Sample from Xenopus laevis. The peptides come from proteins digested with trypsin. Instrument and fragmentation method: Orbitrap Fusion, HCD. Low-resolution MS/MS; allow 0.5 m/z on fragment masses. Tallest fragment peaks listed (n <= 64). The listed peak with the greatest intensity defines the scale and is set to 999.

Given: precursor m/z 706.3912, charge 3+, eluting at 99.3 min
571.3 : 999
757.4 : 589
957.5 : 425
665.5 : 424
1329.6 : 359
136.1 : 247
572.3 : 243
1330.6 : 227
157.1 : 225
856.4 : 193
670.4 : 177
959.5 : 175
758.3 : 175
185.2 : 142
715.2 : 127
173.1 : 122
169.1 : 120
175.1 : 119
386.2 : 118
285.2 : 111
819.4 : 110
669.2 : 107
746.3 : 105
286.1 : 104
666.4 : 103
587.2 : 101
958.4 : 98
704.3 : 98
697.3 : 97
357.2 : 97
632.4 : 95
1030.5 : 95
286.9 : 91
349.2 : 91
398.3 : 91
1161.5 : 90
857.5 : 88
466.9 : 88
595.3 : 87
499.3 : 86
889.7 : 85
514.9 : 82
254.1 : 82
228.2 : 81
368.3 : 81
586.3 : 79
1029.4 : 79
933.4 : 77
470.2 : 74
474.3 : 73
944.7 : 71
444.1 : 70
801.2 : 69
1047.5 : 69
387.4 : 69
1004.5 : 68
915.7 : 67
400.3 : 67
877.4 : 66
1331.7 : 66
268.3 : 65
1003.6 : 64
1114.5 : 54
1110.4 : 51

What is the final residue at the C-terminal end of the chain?
Arginine, symbol R.

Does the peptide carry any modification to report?
No, none to report.

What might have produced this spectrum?
ALNSTYILNGLTVSVPGLER, probability 0.99

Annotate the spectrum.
{"y1": 175.1, "y4": 474.3, "y5": 571.3, "y6": 670.4, "y7": 757.4, "y8": 856.4, "y9": 957.5, "b2": 185.2, "b4": 386.2, "b10": 1047.5, "y3-NH3": 400.3, "b5-NH3": 470.2, "b6-H2O": 632.4, "b7-NH3": 746.3, "b10-H2O": 1029.4, "b10-NH3": 1030.5, "a2": 157.1, "immonium Y": 136.1, "y5 M+1": 572.3, "y7 M+1": 758.3, "y8 M+1": 857.5, "y9 M+1": 958.4}

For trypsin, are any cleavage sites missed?
Missed cleavages: none.

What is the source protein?
Coatomer subunit gamma (copg1.L, Q6P7I2), residues 541 to 560.

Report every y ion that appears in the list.
y1, y4, y5, y6, y7, y8 and y9.